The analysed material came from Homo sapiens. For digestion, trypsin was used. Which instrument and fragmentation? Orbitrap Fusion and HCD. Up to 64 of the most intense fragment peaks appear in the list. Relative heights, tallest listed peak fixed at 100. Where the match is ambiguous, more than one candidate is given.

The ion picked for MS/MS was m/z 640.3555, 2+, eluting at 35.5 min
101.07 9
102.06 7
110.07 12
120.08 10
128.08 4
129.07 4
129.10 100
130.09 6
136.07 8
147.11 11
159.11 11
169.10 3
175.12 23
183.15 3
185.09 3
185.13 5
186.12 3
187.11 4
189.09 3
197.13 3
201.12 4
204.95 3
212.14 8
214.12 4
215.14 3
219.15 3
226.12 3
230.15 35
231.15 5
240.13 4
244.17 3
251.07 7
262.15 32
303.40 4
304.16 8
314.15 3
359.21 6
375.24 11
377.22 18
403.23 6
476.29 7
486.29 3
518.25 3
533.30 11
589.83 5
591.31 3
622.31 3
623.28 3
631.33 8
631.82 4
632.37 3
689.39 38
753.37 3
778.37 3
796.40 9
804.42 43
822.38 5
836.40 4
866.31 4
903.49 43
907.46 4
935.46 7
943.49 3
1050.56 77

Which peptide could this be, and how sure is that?
TKFVDGVSTVAR 99%

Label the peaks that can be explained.
imm F 120.08
int(VS-28) 159.11
int(VS-18) 169.10
y1 175.12
int(VS) 187.11
int(ST) 189.09
int(TV) 201.12
b2-18 212.14
b2 230.15
b3-18 359.21
int(KFV) 375.24
b3 377.22
b4 476.29
y5 533.30
y11^2 589.83
b5 591.31
y6 632.37
y7 689.39
y8 804.42
y9 903.49
y10 1050.56

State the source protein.
Structural maintenance of chromosomes protein 2 (SMC2, O95347), residues 1159 to 1170.

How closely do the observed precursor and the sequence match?
m/z (calc) = 640.3539; error = +2.5 ppm.

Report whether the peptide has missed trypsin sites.
1 (after K2).

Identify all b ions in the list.
b2, b3, b4 and b5.